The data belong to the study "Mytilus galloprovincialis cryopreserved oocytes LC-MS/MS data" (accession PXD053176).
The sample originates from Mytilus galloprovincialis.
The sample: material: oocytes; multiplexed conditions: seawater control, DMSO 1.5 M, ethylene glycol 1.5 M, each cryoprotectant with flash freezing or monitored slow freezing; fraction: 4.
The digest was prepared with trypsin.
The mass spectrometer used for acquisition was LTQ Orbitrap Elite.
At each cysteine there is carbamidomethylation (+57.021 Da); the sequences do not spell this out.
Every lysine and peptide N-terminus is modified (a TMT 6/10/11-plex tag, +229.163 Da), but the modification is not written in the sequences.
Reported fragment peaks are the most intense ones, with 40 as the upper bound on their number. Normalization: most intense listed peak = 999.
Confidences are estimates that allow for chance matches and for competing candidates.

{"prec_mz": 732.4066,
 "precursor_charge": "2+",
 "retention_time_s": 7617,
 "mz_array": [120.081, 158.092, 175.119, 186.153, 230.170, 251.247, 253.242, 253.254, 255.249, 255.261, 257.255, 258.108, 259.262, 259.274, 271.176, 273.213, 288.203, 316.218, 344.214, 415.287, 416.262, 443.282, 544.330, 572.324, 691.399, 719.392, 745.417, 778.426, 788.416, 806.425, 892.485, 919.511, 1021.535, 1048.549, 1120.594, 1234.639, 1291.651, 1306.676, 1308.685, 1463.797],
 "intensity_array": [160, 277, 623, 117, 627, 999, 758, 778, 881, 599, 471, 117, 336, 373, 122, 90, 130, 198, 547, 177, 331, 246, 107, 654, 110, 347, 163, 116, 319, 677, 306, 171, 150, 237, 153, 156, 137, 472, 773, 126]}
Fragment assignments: immonium F (120.081); y1-NH3 (158.092); y1 (175.119); cleaved tag (230.170); int EQ (258.108); y2-NH3 (271.176); y2 (288.203); a1 (316.218); b1 (344.214); a2 (415.287); y3 (416.262); b2 (443.282); a3 (544.330); b3 (572.324); a4 (691.399); b4 (719.392); y6 (745.417); a5 (778.426); b5-H2O (788.416); b5 (806.425); y7 (892.485); b6 (919.511); y8 (1021.535); b7 (1048.549); y9 (1120.594); prec (1463.797)
Matches:
1. NVEFSIEQLR 0.99
Modifications: only the fixed ones | Mass error: +0.2 ppm | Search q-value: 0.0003 | Protein match: Uncharacterized protein (MGAL_10B007857, A0A8B6DKJ4) | Precursor neutral mass: 1462.799 Da | Order not shown by the fragments: none